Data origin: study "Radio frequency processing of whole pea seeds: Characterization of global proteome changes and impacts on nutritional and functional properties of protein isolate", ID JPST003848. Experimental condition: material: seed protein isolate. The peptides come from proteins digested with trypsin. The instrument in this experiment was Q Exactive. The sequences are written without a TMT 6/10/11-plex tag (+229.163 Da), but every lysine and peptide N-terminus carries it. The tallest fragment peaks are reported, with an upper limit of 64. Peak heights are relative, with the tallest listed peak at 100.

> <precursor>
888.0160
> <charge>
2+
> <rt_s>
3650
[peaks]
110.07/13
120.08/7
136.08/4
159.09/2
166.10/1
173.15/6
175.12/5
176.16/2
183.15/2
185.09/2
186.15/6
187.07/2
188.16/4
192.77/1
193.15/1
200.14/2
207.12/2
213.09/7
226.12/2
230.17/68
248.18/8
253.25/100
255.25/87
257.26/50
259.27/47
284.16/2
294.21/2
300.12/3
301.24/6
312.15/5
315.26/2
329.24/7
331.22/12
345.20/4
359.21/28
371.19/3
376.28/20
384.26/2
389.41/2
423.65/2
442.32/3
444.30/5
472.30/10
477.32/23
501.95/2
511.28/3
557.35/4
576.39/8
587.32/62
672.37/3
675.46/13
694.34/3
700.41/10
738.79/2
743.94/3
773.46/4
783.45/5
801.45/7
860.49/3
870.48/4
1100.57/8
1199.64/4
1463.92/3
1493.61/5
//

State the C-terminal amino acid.
Lysine, K.

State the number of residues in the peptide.
Length: 12 residues.

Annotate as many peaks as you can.
| m/z | ion |
|---|---|
| 230.17 | tag ion |
| 300.12 | int SPD |
| 312.15 | int PDV |
| 331.22 | a1 |
| 359.21 | b1 |
| 376.28 | y1 |
| 444.30 | a2 |
| 472.30 | b2 |
| 477.32 | y2 |
| 576.39 | y3 |
| 587.32 | b3 |
| 675.46 | y4 |
| 700.41 | b4 |
| 773.46 | y5-NH3 |
| 783.45 | b5-H2O |
| 801.45 | b5 |
| 870.48 | b6-H2O |
| 1100.57 | b8 |
| 1199.64 | b9 |

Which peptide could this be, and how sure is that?
ELDLTSPDVVTK, probability 0.99